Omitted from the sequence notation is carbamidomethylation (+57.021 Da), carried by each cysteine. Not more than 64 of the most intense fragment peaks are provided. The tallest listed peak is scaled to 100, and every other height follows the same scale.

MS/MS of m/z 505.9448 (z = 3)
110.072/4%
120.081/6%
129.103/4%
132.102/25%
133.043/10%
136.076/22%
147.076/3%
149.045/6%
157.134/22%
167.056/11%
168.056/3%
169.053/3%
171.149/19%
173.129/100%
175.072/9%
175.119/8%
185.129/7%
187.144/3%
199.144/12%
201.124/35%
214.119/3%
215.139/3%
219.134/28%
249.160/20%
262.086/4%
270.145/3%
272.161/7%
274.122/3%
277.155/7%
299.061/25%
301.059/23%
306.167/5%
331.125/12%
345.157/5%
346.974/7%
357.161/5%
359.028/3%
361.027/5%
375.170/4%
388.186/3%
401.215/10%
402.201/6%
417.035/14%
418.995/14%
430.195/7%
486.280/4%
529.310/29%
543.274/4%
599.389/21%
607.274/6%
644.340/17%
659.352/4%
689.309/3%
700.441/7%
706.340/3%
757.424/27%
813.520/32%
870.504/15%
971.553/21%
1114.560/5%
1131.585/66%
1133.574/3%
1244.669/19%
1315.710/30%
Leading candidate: SLAICTLLDKPER [confident]
Modifications: only the fixed ones
Mass error: -0.1 ppm
Backbone bonds with an ion: 10 of 12
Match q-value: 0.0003
Precursor neutral mass: 1514.813 Da
Order taken from the database: S1-L2, P11-E12
Annotated peaks:
- 175.119: y1
- 401.215: y3
- 529.310: y4
- 644.340: y5
- 757.424: y6
- 870.504: y7
- 971.553: y8
- 486.280: y8 2+
- 1131.585: y9
- 1244.669: y10
- 1315.710: y11
- 201.124: b2
- 272.161: b3
- 1114.560: y9-NH3
- 173.129: a2
- 157.134: internal LA-CO
- 185.129: internal LA
- 187.144: internal TL-CO
- 215.139: internal TL
- 262.086: internal CT
- 274.122: internal IC
- 345.157: internal AIC
- 357.161: internal ICT-H2O
- 375.170: internal ICT
- 133.043: immonium C(cam)

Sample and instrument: The sample under study is from Enterobacter cloacae. Recorded for this sample: strain: ATCC 23355; material: cell lysate; extract: streptavidin enrichment of click-labelled proteins. Proteolysis: trypsin. The measurements were made on Q Exactive Plus. Peaks come from MaxQuant's processed lists, in which most multiply charged fragments are given as 1+.